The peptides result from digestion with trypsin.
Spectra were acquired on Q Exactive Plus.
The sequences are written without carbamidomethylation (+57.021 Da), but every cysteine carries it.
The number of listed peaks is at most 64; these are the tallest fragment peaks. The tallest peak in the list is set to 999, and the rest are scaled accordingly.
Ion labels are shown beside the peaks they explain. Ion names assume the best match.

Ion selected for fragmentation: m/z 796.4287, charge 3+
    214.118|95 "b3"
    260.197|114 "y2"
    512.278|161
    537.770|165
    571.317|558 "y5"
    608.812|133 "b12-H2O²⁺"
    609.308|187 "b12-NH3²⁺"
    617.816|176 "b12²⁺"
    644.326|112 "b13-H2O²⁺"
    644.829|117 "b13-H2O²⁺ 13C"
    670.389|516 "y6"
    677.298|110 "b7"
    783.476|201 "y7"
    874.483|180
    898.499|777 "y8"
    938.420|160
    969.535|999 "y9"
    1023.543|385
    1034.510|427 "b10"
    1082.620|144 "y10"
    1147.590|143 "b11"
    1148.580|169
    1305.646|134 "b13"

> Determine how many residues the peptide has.
Its length is 23 residues.

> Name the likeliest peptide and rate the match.
AAAPNDHPLFISALADIVSSHLK
How sure: 0.99

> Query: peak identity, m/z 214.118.
The peak at m/z 214.118 is b3: the first 3 residues (AAA), charge 1+.